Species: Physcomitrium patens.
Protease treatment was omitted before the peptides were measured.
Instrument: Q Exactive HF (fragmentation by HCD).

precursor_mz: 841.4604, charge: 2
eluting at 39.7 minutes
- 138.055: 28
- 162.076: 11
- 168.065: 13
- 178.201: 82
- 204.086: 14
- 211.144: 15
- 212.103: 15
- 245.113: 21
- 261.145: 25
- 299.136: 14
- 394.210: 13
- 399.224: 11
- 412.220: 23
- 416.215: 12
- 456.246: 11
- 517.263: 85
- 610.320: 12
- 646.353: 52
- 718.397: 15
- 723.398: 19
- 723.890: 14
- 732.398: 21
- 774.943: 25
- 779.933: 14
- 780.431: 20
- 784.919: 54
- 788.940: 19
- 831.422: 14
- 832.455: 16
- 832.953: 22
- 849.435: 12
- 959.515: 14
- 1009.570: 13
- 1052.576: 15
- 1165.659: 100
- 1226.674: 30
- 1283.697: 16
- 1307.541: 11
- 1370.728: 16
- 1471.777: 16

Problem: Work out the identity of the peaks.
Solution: 211.144: b2, 212.103: internal PN, 299.136: internal PNS, 399.224: b4, 412.220: internal PNSI, 456.246: b5, 517.263: y5, 610.320: b7, 723.398: b8, 723.890: b16-NH3++, 732.398: b16++, 779.933: b17-H2O++, 780.431: b17-NH3++, 784.919: y17++, 788.940: b17++, 832.455: precursor-H2O++, 832.953: precursor-NH3++, 959.515: y10, 1009.570: b11, 1165.659: b13, 1226.674: y13, 1283.697: y14, 1370.728: y15, 1471.777: y16

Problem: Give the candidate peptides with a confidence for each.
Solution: IPTSGPGLTGKGVPNSIS
Confidence: 99%

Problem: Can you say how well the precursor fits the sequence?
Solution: From the calculated m/z, 841.4596, an error of +0.9 ppm follows.